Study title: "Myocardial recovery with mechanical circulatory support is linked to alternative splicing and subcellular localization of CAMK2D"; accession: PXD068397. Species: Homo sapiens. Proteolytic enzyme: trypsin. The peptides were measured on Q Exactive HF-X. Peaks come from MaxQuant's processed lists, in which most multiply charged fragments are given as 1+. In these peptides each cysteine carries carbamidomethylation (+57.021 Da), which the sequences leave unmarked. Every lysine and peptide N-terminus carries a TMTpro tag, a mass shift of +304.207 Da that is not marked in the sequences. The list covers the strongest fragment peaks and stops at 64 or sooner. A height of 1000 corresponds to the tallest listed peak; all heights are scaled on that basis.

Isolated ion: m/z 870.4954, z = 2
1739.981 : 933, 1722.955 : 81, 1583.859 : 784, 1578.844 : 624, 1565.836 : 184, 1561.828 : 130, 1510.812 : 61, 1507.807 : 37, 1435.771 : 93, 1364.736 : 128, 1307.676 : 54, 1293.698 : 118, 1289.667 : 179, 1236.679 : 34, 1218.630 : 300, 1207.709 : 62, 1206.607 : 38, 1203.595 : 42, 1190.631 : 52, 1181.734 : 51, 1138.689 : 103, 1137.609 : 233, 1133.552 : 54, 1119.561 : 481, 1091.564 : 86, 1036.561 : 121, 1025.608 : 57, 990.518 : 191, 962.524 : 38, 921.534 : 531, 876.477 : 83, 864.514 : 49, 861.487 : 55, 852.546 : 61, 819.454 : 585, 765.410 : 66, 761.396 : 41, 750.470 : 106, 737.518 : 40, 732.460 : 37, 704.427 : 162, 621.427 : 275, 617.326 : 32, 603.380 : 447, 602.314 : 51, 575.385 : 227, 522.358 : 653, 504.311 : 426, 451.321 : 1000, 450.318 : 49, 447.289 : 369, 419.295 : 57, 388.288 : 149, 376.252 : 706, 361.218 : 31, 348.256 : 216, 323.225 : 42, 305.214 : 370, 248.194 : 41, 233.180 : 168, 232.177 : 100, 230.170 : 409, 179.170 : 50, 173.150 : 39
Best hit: AAGVTDGNEVAK
P(correct): 99%
PTMs: only the fixed ones | Formula: C62[13C]14H128N16[15N]4O25 | Theoretical neutral mass: 1738.9711 Da | Precursor mass error: +3.0 ppm | Explained intensity: 71% | Cleavages seen: 11 of 11 | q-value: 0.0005
Ions assigned: 305.21 = tag ion | 348.26 = a1+ | 376.25 = b1+ | 419.30 = a2+ | 447.29 = b2+ | 451.32 = y1+ | 504.31 = b3+ | 522.36 = y2+ | 575.39 = a4+ | 603.38 = b4+ | 621.43 = y3+ | 704.43 = b5+ | 732.46 = y4-H2O+ | 750.47 = y4+ | 819.45 = b6+ | 861.49 = precursor-H2O++ | 864.51 = y5+ | 876.48 = b7+ | 921.53 = y6+ | 962.52 = a8+ | 990.52 = b8+ | 1036.56 = y7+ | 1091.56 = a9+ | 1119.56 = b9+ | 1137.61 = y8+ | 1190.63 = a10+ | 1218.63 = b10+ | 1236.68 = y9+ | 1289.67 = b11+ | 1293.70 = y10+ | 1364.74 = y11+ | 1739.98 = precursor+